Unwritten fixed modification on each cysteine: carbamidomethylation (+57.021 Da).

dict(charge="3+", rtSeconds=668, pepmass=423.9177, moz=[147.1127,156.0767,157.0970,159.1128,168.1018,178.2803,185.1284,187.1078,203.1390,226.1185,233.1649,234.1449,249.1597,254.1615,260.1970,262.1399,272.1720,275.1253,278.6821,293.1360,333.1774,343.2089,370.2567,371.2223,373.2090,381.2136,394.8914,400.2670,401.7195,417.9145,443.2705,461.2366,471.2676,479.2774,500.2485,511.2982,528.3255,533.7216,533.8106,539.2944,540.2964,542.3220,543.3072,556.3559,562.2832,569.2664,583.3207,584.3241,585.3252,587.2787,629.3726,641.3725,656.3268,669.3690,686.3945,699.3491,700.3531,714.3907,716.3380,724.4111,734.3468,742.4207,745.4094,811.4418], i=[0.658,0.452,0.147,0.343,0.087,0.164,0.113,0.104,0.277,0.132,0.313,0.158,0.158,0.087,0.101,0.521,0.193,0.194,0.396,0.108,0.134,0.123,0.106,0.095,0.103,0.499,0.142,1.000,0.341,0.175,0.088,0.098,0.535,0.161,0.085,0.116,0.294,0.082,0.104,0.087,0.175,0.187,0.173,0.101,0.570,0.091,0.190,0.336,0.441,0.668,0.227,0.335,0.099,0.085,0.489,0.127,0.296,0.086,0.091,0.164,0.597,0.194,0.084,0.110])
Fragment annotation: {"y1": 147.1127, "y3": 400.2670, "y4": 528.3255, "y5": 629.3726, "y6": 686.3945, "y9²⁺": 542.3220, "b2": 187.1078, "b3": 343.2089, "b4": 471.2676, "b6": 641.3725, "b7": 742.4207, "y4-NH3": 511.2982, "y6-NH3": 669.3690, "y9-NH3²⁺": 533.8106, "b7-H2O": 724.4111, "a2": 159.1128, "a4": 443.2705, "precursor-H2O³⁺": 417.9145}
Plausible peptides:
#1 SVRQIGTQPRK: 99%
Modified residues: none
Mass error: -0.0 ppm
Share of listed intensity explained: 35%
Backbone bonds with an ion: 8 of 10
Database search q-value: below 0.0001
Neutral mass: 1268.731 Da
Order taken from the database: S1-V2, P9-R10

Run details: Organisms in this study: Homo sapiens and Mus musculus. The study asks how the dioxygenase JMJD5 acts on its targets and identifies arginine hydroxylation of ISY1, which then inhibits PRMT6. These runs analyse ISY1 in the presence of wild-type or catalytically dead JMJD5, in triplicate, presumably to detect the JMJD5-dependent hydroxylation. The sample: genotype: JMJD5 catalytically dead mutant. Enzymatic digestion was performed using trypsin. Run on Orbitrap Fusion Lumos, fragmented with HCD.